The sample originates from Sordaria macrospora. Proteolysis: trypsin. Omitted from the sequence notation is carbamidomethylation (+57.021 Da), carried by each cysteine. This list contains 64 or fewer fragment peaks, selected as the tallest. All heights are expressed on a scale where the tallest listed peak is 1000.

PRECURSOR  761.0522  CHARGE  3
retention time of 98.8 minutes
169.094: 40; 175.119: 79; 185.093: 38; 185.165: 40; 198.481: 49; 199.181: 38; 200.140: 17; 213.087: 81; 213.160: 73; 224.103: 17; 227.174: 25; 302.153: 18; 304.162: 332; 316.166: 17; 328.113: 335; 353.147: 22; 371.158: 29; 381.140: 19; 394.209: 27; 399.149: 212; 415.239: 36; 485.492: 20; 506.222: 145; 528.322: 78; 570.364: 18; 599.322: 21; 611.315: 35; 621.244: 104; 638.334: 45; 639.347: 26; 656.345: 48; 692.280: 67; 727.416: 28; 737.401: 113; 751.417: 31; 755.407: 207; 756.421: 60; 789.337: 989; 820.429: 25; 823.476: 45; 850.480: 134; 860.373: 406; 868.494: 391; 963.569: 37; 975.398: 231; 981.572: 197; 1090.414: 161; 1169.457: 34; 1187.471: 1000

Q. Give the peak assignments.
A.
* 175.119 = y1 +R
* 304.162 = y2 +E
* 506.222 = y4 +SD
* 621.244 = y5 +D
* 692.280 = y6 +A
* 789.337 = y7 +P
* 860.373 = y8 +A
* 975.398 = y9 +D
* 1090.414 = y10 +D
* 1187.471 = y11 +P
* 656.345 = b7
* 755.407 = b8 +V
* 868.494 = b9 +I
* 981.572 = b10 +L
* 1169.457 = y11-H2O
* 224.103 = b3-H2O
* 394.209 = b5-H2O
* 638.334 = b7-H2O
* 737.401 = b8-H2O
* 850.480 = b9-H2O
* 963.569 = b10-H2O
* 727.416 = a8
* 185.093 = int(PS)
* 185.165 = int(LV-CO)
* 199.181 = int(IL-CO)
* 213.087 = int(PD)
* 213.160 = int(LV)
* 227.174 = int(IL)
* 302.153 = int(VAM)
* 316.166 = int(AML)
* 328.113 = int(PDD)
* 371.158 = int(PADS)
* 399.149 = int(PDDA)
* 415.239 = int(VAML)
* 599.322 = int(PSVAML)

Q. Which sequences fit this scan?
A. GPSVAMLVILIPDDAPADSDER
Reliability: 99%

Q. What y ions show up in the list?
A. y1, y2, y4, y5, y6, y7, y8, y9, y10 and y11.

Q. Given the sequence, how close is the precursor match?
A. By calculation the m/z is 761.0509, which means an error of +1.8 ppm.

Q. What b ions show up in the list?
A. b7, b8, b9 and b10.

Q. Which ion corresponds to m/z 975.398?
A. Peak at m/z 975.398, assigned y9: the last 9 residues (DAPADSDER), charge 1+.